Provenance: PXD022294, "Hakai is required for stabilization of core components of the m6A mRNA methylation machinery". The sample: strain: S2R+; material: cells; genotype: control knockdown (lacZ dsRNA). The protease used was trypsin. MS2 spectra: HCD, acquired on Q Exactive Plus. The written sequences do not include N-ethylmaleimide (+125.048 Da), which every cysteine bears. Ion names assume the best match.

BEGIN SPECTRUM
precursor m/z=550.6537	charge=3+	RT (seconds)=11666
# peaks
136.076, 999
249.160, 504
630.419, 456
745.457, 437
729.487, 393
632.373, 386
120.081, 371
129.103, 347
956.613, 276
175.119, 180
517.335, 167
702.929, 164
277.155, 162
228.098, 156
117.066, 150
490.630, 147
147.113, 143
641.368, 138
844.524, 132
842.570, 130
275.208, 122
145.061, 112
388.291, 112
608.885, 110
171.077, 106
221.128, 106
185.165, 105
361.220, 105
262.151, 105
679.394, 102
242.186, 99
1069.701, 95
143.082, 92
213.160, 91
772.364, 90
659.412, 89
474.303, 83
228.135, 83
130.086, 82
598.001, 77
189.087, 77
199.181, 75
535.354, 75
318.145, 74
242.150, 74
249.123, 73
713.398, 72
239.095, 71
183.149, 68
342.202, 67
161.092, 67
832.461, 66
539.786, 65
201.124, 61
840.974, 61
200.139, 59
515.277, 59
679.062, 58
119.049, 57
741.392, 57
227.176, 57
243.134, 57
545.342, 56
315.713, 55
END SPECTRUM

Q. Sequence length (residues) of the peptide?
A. A total of 15 residues.

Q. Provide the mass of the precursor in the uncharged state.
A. 1648.939 Da, from (m/z − 1.00728) × 3.

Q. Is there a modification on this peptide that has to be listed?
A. Negative.

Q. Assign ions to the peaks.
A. 147.113 (y1 +K); 275.208 (y2 +K); 388.291 (y3 +L); 517.335 (y4 +E); 630.419 (y5 +I); 315.713 (y5^2); 729.487 (y6 +V); 842.570 (y7 +I); 956.613 (y8 +N); 1069.701 (y9 +L); 535.354 (y9^2); 608.885 (y10^2 +F); 659.412 (y11^2 +T); 702.929 (y12^2 +S); 145.061 (b2 +GS); 129.103 (y1-H2O); 130.086 (y1-NH3); 228.098 (b3-H2O); 117.066 (a2); 342.202 (int. VIE); 120.081 (immonium F)

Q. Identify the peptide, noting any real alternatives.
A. GSTSTFLNIVIELKK
Certainty: confident
Could also be: none

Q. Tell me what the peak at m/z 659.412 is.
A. The annotation at m/z 659.412 is y11^2, which stands for the last 11 residues (TFLNIVIELKK), charge 2+.